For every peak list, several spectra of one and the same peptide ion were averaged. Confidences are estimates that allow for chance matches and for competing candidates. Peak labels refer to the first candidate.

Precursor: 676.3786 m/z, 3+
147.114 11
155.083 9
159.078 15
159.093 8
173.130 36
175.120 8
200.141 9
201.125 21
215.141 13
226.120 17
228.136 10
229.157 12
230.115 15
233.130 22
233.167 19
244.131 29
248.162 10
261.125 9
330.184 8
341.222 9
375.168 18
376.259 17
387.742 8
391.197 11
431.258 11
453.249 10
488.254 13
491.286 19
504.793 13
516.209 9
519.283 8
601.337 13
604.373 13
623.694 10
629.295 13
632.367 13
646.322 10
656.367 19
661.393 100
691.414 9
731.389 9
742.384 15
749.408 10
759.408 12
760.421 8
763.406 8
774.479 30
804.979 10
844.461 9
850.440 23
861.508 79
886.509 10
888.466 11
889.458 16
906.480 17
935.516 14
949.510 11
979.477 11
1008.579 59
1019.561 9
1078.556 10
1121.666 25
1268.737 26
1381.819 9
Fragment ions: y1 (147.11) | y2 (248.16) | y3 (376.26) | y4 (491.29) | y5 (604.37) | y6 (661.39) | y7 (774.48) | y7^2+ (387.74) | y8 (861.51) | y8^2+ (431.26) | y9 (1008.58) | y9^2+ (504.79) | y10 (1121.67) | y11 (1268.74) | y12 (1381.82) | y12^2+ (691.41) | y14^2+ (804.98) | y15^2+ (886.51) | y16^3+ (623.69) | b2 (159.08) | b6 (646.32) | b7 (759.41) | b8 (906.48) | b9 (1019.56) | b5-NH3 (516.21) | b6-NH3 (629.30) | b7-NH3 (742.38) | b8-H2O (888.47) | b8-NH3 (889.46) | a3 (228.14) | internal-GP (155.08) | internal-SI-CO (173.13) | internal-SI (201.13) | internal-PY-CO (233.13) | internal-DK (244.13) | internal-PY (261.13) | internal-NLL (341.22) | internal-PYN (375.17) | internal-YNL (391.20) | internal-PYNL (488.25) | internal-PYNLL (601.34) | b7 iso1 (760.42)
Matches:
#1 TGPYNLLFLFSIGIDKTK (99%)
PTMs: none; Molecular formula: C97H151N21O26; Calculated monoisotopic mass: 2026.1139 Da; Explained intensity: 75%; Residues the ladder does not order: T1-G2, N5-L6

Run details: Sample origin: Escherichia coli. The fragmentation method was HCD.